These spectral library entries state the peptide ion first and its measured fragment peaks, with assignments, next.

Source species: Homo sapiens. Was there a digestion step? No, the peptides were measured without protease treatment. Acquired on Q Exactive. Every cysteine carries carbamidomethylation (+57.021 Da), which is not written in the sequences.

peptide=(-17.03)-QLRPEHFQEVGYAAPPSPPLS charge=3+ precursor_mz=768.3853
126.055 ... 39
129.102 ... 38
136.075 ... 35 = immonium Y
176.020 ... 27
178.053 ... 298
183.149 ... 34 = int PL-CO
185.092 ... 39 = int PS
195.112 ... 79 = int PP
210.025 ... 124
211.144 ... 56 = int PL
254.149 ... 55
264.134 ... 202 = int PPS-H2O
282.145 ... 371 = int PPS
308.196 ... 64 = int PPL
316.187 ... 131 = y3
395.229 ... 39 = y4-H2O
413.239 ... 901 = y4
643.815 ... 26 = b11-H2O++
653.323 ... 37
694.375 ... 252 = y7
724.377 ... 32
744.379 ... 46 = b6
891.444 ... 32 = b7
936.952 ... 36 = b17-H2O++
1019.496 ... 149 = b8
1120.554 ... 55 = a9
1148.544 ... 427 = b9
1219.619 ... 63 = a10
1247.612 ... 225 = b10
1304.640 ... 679 = b11
1439.702 ... 257 = a12
1467.696 ... 463 = b12
1516.781 ... 145
1520.721 ... 39 = b13-H2O
1538.719 ... 778 = b13
1539.750 ... 25
1581.765 ... 195 = a14
1591.771 ... 39 = b14-H2O
1609.774 ... 999 = b14
1611.768 ... 102
How sure: confident, 99%